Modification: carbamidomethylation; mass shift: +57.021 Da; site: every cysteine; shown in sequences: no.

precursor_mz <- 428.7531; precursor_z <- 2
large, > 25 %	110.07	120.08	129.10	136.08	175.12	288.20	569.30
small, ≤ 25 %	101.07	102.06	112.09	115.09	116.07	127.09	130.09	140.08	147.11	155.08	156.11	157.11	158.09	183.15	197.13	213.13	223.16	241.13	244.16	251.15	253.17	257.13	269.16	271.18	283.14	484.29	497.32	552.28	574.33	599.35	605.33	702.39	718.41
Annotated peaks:
m/z 175.12: y1 +R
m/z 288.20: y2 +L
m/z 599.35: y5 +PVD
m/z 569.30: b5
m/z 157.11: y1-18
m/z 158.09: y1-17
m/z 271.18: y2-17
m/z 484.29: y4-18
m/z 241.13: b2-17
m/z 552.28: b5-17
m/z 112.09: imm(R-17)
Likeliest peptide: RTPVDLR, probability 0.99
PTMs: none | Formula: C36H65N13O11 | Calculated monoisotopic mass: 855.4926 Da | Precursor error: -1.2 ppm | Matched intensity: 40% | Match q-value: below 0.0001 | Order not shown by the fragments: R1-T2, P3-D5

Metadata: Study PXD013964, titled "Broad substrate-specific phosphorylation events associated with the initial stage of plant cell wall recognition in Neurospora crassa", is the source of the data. Sample from Neurospora crassa. Recorded for this sample: strain: FGSC 2489; genotype: wild type; medium: Vogel's salts, pre-grown on 2% sucrose; treatment: D-galacturonic acid + L-rhamnose; dose: 1 mM each; time: 2 minute. Digestion enzyme: trypsin. What were the spectra measured on? Q Exactive.